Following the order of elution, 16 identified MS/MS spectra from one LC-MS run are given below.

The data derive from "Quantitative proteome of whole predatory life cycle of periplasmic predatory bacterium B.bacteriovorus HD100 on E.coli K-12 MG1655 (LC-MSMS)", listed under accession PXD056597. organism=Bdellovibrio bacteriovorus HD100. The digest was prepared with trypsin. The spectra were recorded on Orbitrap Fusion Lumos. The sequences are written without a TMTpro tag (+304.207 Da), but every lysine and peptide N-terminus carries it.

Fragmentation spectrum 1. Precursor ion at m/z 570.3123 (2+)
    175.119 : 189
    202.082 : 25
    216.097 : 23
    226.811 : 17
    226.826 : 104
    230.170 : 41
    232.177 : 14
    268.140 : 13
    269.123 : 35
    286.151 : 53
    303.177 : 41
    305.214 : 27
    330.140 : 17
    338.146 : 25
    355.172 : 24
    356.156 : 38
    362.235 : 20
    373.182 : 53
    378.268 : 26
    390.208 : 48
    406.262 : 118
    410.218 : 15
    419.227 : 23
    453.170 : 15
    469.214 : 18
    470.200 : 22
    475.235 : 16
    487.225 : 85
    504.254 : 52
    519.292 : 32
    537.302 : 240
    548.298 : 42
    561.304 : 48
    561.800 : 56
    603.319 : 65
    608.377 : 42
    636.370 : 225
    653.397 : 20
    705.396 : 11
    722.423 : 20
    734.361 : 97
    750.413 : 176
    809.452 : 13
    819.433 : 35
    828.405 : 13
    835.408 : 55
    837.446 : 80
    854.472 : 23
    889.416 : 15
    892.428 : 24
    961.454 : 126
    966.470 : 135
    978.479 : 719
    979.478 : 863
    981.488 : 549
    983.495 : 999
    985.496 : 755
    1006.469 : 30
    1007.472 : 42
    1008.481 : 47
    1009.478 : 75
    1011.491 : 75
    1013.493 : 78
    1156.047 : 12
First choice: TMVNSQR (high, 99%)
Backbone bonds with an ion: 6 of 6
Assigned peaks:
537.302 → b2
636.370 → b3
175.119 → y1
750.413 → b4
406.262 → b1
734.361 → y6
487.225 → y4-NH3
837.446 → b5
603.319 → y5
561.800 → p-NH3 2+
373.182 → y3-NH3
286.151 → y2-NH3
504.254 → y4
561.304 → p-H2O 2+
390.208 → y3
608.377 → a3
303.177 → y2
819.433 → b5-H2O
519.292 → b2-H2O
305.214 → cleaved tag
378.268 → a1
722.423 → a4
330.140 → int. NSQ
809.452 → a5

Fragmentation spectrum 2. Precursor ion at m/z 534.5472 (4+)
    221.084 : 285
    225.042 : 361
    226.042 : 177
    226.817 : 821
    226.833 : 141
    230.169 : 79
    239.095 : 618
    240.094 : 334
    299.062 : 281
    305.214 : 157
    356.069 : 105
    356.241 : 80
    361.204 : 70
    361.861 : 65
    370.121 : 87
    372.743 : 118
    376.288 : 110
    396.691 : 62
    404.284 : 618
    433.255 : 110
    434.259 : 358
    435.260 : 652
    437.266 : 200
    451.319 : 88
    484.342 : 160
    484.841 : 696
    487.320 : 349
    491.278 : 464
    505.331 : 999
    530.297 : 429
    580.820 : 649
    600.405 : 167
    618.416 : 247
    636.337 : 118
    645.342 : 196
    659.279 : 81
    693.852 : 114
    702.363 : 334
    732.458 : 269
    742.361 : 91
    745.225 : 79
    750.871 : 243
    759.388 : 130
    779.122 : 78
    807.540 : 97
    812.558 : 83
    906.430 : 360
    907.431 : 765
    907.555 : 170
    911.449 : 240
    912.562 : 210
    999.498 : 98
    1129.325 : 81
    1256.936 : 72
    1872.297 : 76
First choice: VTINNETGEEHKR (high, 99%)
Backbone bonds with an ion: 9 of 12 | Protein match: histidine kinase (Bd2576, Q6MK37)
Assigned peaks:
505.331 → b2
580.820 → y7 2+
404.284 → b1
530.297 → y6 2+
487.320 → b2-H2O
702.363 → y9 2+
732.458 → b4
618.416 → b3
750.871 → y10-NH3 2+
437.266 → y4 2+
645.342 → y8 2+
600.405 → b3-H2O
305.214 → cleaved tag
759.388 → y10 2+
636.337 → y8-H2O 2+
372.743 → y3 2+
693.852 → y9-NH3 2+
376.288 → a1

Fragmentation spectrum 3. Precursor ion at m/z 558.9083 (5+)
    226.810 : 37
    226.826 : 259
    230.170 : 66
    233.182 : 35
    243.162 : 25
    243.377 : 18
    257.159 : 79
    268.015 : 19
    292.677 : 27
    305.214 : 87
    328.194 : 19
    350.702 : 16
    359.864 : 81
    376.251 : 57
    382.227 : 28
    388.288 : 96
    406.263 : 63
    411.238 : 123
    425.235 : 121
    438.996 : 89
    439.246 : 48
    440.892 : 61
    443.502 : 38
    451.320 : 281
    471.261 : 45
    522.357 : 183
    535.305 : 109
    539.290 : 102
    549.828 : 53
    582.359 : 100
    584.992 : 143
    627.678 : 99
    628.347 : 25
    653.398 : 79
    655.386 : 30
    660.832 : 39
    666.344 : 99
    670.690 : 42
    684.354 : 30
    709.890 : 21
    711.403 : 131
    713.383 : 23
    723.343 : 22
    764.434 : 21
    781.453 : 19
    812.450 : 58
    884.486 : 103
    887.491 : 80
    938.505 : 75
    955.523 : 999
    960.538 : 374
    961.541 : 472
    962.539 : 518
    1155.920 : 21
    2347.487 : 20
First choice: AHAAGHIDQDKQEQMAK (high, 99%)
Backbone bonds with an ion: 14 of 16 | Protein match: Pilus assembly protein (Bd0115, Q6MRG9)
Assigned peaks:
962.539 → b7
451.320 → y1
522.357 → y2
584.992 → b11 3+
425.235 → b6 2+
539.290 → b8 2+
627.678 → b12 3+
305.214 → cleaved tag
359.864 → b8 3+
257.159 → b2 2+
653.398 → y3
440.892 → b10 3+
376.251 → b1
670.690 → b13 3+
660.832 → b10 2+
655.386 → b4
292.677 → b3 2+
713.383 → b14 3+
764.434 → y4-NH3
781.453 → y4
328.194 → b4 2+

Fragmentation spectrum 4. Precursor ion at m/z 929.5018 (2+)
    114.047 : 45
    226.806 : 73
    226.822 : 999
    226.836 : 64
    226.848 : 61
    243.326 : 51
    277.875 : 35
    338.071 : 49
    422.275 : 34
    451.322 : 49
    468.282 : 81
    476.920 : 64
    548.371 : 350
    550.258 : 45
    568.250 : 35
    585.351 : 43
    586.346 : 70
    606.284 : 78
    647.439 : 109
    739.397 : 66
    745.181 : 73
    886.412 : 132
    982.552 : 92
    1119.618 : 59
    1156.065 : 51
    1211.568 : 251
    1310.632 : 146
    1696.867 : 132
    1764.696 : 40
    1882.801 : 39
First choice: YAAEHGYDVPK (high, 99%)
Backbone bonds with an ion: 6 of 10 | Protein match: Pyruvate dehydrogenase E1 component (ace, Q6MQR6)
Assigned peaks:
548.371 → y2
1211.568 → b8
1310.632 → b9
647.439 → y3
982.552 → y6
468.282 → b1
606.284 → b8 2+
739.397 → b4
1119.618 → y7
451.322 → y1

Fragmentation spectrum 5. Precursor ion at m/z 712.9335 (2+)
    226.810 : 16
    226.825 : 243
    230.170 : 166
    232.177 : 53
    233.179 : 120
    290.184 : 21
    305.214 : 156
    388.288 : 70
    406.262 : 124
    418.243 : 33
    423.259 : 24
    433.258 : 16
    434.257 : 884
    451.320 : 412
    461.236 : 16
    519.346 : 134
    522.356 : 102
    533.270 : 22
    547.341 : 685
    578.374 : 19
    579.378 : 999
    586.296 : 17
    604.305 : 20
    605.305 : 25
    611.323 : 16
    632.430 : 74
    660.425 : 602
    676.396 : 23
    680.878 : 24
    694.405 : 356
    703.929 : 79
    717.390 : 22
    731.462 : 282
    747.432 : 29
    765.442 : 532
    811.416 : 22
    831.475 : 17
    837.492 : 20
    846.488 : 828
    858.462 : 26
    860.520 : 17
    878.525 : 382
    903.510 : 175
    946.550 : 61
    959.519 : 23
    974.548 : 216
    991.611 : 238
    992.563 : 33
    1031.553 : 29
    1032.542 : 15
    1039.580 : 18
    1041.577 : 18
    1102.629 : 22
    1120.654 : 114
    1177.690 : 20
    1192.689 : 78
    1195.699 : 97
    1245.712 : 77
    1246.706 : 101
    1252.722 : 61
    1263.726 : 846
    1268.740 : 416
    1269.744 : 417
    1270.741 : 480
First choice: EIIADGAK (high, 99%)
Backbone bonds with an ion: 7 of 7 | Protein match: enoyl-CoA hydratase (Bd1836, Q6MM12)
Assigned peaks:
579.378 → y3
434.257 → b1
846.488 → b5
547.341 → b2
660.425 → b3
765.442 → y5
451.320 → y1
878.525 → y6
694.405 → y4
731.462 → b4
991.611 → y7
974.548 → b7
903.510 → b6
305.214 → cleaved tag
519.346 → a2
406.262 → a1
522.356 → y2
703.929 → p-H2O 2+
632.430 → a3
946.550 → a7
747.432 → y5-H2O
676.396 → y4-H2O
860.520 → y6-H2O

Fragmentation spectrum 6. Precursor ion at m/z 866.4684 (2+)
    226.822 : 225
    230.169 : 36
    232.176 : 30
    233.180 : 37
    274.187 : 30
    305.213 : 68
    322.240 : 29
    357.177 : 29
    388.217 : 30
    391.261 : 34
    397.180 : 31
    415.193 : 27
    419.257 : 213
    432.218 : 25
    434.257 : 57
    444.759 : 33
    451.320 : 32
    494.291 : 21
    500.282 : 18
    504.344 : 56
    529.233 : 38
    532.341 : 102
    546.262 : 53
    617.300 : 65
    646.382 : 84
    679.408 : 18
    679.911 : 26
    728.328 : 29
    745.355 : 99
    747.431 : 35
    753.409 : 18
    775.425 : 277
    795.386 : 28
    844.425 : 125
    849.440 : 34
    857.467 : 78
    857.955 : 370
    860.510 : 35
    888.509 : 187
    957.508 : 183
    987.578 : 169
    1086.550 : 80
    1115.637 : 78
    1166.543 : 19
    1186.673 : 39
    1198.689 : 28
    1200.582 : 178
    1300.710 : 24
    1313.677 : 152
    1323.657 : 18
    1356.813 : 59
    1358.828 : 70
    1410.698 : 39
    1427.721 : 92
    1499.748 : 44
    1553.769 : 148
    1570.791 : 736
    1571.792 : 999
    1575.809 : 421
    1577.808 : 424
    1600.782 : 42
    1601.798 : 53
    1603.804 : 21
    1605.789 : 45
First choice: NLNEIVQANQER (high, 99%)
Backbone bonds with an ion: 9 of 11 | Protein match: Methyl-accepting chemotaxis protein (Bd3092, Q6MIQ9)
Assigned peaks:
857.955 → p-NH3 2+
775.425 → b4
419.257 → b1
888.509 → b5
957.508 → y8
987.578 → b6
1313.677 → y11
844.425 → y7
532.341 → b2
745.355 → y6
646.382 → b3
1086.550 → y9
1115.637 → b7
857.467 → p-H2O 2+
305.213 → cleaved tag
617.300 → y5
504.344 → a2
546.262 → y4
1186.673 → b8
529.233 → y4-NH3
860.510 → a5
747.431 → a4
391.261 → a1
728.328 → y6-NH3
357.177 → int. LNE
415.193 → y3-NH3
432.218 → y3
1300.710 → b9

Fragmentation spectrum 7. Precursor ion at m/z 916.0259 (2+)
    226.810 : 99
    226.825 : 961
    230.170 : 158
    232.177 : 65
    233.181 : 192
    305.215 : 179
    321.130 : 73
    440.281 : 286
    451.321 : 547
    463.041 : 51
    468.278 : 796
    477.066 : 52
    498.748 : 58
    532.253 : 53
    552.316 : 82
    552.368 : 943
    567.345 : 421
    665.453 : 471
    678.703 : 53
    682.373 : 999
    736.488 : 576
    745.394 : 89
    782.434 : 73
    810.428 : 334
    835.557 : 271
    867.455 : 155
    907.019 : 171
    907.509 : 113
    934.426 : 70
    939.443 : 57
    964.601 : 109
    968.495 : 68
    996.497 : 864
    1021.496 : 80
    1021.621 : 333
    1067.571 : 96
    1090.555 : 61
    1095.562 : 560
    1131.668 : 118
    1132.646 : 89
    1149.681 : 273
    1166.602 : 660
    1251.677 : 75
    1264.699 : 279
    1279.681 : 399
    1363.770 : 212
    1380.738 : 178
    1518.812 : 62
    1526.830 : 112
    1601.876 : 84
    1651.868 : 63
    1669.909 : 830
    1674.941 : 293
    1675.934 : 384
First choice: YVDQGEVAITK (high, 99%)
Backbone bonds with an ion: 10 of 10 | Protein match: UDP-glucose 4-epimerase (capE, Q6MME2)
Assigned peaks:
682.373 → b3
552.368 → y2
996.497 → b6
468.278 → b1
1166.602 → b8
736.488 → y4
1095.562 → b7
451.321 → y1
665.453 → y3
567.345 → b2
1279.681 → b9
810.428 → b4
1021.621 → y7
440.281 → a1
1264.699 → y9
1149.681 → y8
835.557 → y5
1363.770 → y10
305.215 → cleaved tag
1380.738 → b10
907.019 → p-H2O 2+
867.455 → b5
1131.668 → y8-H2O
907.509 → p-NH3 2+
964.601 → y6
1067.571 → a7
1132.646 → y8-NH3
782.434 → a4
968.495 → a6

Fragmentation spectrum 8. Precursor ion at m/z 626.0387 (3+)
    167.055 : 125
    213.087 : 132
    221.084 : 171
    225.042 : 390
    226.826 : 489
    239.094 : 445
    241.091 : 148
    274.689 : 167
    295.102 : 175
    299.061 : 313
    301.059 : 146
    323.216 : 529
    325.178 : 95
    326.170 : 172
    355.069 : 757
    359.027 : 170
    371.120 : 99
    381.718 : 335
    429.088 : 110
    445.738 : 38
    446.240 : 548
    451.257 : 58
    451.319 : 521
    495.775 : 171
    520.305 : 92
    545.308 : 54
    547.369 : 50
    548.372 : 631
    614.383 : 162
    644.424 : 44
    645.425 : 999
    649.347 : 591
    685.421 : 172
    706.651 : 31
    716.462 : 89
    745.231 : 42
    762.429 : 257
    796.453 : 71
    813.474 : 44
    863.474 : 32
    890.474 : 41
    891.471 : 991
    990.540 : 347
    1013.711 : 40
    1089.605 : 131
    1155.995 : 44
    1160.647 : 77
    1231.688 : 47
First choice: SQELEVVAAPPK (high, 99%)
Backbone bonds with an ion: 10 of 11 | Protein match: AgmX/PglI C-terminal domain-containing protein (Bd1476, Q6MMZ3)
Assigned peaks:
645.425 → y3
891.471 → b5
548.372 → y2
649.347 → b3
323.216 → y3 2+
451.319 → y1
990.540 → b6
762.429 → b4
274.689 → y2 2+
614.383 → y9 2+
1089.605 → b7
520.305 → b2
716.462 → y4
1160.647 → b8
1231.688 → b9
863.474 → a5

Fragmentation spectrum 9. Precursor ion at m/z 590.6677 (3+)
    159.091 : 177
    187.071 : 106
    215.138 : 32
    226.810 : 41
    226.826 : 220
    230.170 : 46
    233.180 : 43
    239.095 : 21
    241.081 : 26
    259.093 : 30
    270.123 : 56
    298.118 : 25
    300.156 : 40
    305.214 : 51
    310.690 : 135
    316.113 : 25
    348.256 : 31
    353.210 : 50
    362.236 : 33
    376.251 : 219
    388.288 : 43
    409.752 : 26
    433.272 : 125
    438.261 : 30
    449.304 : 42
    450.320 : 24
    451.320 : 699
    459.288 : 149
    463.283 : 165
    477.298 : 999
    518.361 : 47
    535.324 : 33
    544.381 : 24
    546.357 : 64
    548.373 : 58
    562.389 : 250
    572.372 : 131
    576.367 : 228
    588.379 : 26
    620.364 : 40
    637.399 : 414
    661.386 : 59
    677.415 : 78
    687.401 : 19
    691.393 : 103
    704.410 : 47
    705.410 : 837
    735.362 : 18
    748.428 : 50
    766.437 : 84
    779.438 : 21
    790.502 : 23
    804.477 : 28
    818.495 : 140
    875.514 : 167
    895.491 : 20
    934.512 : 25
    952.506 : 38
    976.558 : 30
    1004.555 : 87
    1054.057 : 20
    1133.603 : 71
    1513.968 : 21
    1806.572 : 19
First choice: GTLELGEEWK (high, 99%)
Backbone bonds with an ion: 9 of 9 | Protein match: Putative sun protein (sun, Q6MNX6)
Assigned peaks:
705.410 → b4
451.320 → y1
637.399 → y2
576.367 → b3
159.091 → immonium W
875.514 → b6
463.283 → b2
818.495 → b5
310.690 → y2-NH3 2+
187.071 → int. GE
1004.555 → b7
766.437 → y3
677.415 → a4
1133.603 → b8
548.373 → a3
305.214 → cleaved tag
748.428 → y3-H2O
300.156 → int. ELG
952.506 → y5
362.236 → b1
215.138 → int. TL
259.093 → int. EE
976.558 → a7
241.081 → int. EE-H2O
316.113 → int. GEE
790.502 → a5
895.491 → y4
687.401 → b4-H2O

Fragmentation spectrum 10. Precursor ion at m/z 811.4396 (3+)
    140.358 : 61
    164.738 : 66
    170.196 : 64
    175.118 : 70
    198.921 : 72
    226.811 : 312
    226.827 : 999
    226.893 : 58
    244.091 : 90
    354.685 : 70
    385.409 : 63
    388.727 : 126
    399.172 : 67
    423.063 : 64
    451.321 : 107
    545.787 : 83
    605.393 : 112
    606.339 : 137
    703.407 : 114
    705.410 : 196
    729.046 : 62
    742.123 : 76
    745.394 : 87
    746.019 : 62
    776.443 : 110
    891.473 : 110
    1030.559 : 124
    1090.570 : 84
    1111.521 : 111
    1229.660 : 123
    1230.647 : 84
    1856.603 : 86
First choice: TAEVADQAIAQAQQNISTLR (fairly high, 90%)
Backbone bonds with an ion: 9 of 19 | Protein match: Uncharacterized protein (Bd1789, Q6MM55)
Assigned peaks:
705.410 → b4
606.339 → b3
1030.559 → y9
1229.660 → y11
703.407 → y6
776.443 → b5
891.473 → b6
1090.570 → b8
175.118 → y1

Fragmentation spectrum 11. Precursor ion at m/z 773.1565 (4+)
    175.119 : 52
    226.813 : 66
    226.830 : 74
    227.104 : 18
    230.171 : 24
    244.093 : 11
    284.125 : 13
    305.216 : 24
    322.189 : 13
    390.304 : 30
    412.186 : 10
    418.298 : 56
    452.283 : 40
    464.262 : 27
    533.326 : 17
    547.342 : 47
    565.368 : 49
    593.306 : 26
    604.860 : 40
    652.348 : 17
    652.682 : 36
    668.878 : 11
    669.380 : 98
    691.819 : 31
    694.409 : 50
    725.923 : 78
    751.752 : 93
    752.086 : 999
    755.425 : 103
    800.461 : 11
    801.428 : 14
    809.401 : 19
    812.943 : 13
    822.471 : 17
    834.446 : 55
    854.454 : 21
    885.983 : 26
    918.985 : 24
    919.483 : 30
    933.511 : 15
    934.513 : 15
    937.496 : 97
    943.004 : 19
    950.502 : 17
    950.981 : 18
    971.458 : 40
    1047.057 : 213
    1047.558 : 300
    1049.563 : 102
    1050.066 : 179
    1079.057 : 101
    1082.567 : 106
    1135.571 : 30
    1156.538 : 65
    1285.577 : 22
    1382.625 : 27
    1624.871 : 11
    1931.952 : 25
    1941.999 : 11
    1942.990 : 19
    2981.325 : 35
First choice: IDQKDELFGDNASDVNGFEVLR (fairly high, 90%)
Backbone bonds with an ion: 10 of 21 | Protein match: Hemolysin-type calcium binding protein / bacteriocin (frpC, Q6ML14)
Assigned peaks:
1079.057 → b14 2+
669.380 → b6 2+
725.923 → b7 2+
418.298 → b1
834.446 → y7
175.119 → y1
547.342 → b4 2+
604.860 → b5 2+
1135.571 → y10
390.304 → a1
305.216 → cleaved tag
533.326 → b2
934.513 → y8 iso1
933.511 → y8

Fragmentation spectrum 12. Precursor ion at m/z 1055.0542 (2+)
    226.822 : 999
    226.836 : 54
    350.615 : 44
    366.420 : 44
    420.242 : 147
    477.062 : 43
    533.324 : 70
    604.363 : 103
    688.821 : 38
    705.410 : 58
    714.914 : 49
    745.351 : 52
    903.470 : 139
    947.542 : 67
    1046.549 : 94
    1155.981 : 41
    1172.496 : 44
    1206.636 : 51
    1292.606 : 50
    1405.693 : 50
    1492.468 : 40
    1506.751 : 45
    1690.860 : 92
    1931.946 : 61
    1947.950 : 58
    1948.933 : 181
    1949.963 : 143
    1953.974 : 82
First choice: DLATLEQMPVAENAFR (fairly high, 90%)
Backbone bonds with an ion: 6 of 15 | Protein match: Putative helicase/SNF2 family domain protein (Bd1666, Q6MMG5)
Assigned peaks:
420.242 → b1
903.470 → y8
604.363 → b3
1046.549 → p-NH3 2+
533.324 → b2
947.542 → b6
705.410 → b4
1206.636 → b8

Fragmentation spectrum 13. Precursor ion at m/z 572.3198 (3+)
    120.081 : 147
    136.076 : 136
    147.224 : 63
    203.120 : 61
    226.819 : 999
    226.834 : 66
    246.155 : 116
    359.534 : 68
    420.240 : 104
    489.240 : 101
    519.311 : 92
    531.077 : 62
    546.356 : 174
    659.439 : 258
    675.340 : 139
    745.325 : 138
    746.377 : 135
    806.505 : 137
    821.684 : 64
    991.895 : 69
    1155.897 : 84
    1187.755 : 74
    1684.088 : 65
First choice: ALGLFYASVGADAR (high, 99%)
Backbone bonds with an ion: 7 of 13 | Protein match: Adventurous gliding motility protein U (agmU, Q6MMZ1)
Assigned peaks:
659.439 → b4
546.356 → b3
120.081 → immonium F
675.340 → y7
806.505 → b5
136.076 → immonium Y
746.377 → y8
246.155 → y2
489.240 → y5

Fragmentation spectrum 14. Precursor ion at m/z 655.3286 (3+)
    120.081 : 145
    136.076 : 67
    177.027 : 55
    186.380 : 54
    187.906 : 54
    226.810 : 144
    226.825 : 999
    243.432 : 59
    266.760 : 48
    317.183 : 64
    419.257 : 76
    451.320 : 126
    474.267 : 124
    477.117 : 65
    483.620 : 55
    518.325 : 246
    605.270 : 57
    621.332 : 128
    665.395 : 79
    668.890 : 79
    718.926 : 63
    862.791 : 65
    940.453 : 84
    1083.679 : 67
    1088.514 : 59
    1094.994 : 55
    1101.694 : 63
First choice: NVFETEDGFFGEIR (fairly high, 90%)
Backbone bonds with an ion: 6 of 13 | Protein match: Activator of Hsp90 ATPase homologue 1/2-like C-terminal domain-containing protein (Bd3635, Q6MHB5)
Assigned peaks:
518.325 → b2
120.081 → immonium F
621.332 → y5
474.267 → y4
940.453 → y8
665.395 → b3
419.257 → b1

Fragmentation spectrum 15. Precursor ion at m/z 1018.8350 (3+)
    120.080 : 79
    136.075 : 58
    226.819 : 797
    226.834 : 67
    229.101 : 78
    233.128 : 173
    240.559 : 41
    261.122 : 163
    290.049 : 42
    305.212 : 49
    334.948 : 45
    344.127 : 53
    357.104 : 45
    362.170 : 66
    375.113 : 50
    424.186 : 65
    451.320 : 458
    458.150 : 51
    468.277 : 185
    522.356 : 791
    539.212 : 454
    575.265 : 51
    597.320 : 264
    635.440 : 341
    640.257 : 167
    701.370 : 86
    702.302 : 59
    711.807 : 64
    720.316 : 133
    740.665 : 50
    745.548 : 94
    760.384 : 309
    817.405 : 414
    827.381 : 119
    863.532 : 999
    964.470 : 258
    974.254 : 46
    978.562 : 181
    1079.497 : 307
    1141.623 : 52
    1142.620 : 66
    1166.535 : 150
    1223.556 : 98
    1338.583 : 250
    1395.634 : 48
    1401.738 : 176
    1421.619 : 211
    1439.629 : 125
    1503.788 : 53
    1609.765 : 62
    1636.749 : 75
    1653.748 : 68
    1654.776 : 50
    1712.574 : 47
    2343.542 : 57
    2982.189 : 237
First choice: YEYGFDSGDTITPYYDPMIAK (high, 99%)
Backbone bonds with an ion: 17 of 20 | Protein match: Pyruvate carboxylase (Bd3578, Q6MHG7)
Assigned peaks:
863.532 → y5
522.356 → y2
451.320 → y1
539.212 → int. PYYD
817.405 → b4
635.440 → y3
760.384 → b3
1079.497 → b6
597.320 → b2
964.470 → b5
1338.583 → b9
1421.619 → b10-H2O
468.277 → b1
978.562 → y6
1401.738 → y9
233.128 → int. PY-CO
261.122 → int. PY
1166.535 → b7
1439.629 → b10
1223.556 → b8
701.370 → y9 2+
120.080 → immonium F
229.101 → int. PM
1653.748 → b12
1142.620 → y7 iso1
362.170 → int. TPY
424.186 → int. PYY
136.075 → immonium Y
344.127 → int. DPM
1141.623 → y7
375.113 → int. DSGD
305.212 → cleaved tag

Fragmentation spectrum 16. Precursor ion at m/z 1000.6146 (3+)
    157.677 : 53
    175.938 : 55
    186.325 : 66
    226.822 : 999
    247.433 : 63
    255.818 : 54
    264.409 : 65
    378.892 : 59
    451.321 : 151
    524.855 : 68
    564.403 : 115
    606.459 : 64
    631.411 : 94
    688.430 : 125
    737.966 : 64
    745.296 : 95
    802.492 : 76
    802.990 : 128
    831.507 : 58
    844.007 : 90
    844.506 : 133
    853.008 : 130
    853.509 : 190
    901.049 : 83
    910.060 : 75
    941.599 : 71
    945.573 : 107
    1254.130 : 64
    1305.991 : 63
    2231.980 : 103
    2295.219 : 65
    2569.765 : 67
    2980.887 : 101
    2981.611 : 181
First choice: KPTIVNNVETLAAVTYIIK (high, 99%)
Backbone bonds with an ion: 9 of 18 | Protein match: NADH-quinone oxidoreductase subunit F (nuoF, Q6MIR7)
Assigned peaks:
853.509 → b10 2+ iso1
451.321 → y1
844.506 → b10-NH3 2+
853.008 → b10 2+
802.990 → b9 2+ iso1
688.430 → b7 2+
564.403 → y2
631.411 → b6 2+
844.007 → b10-H2O 2+
901.049 → b11-NH3 2+
802.492 → b9 2+
941.599 → y5
524.855 → b4 2+
737.966 → b8 2+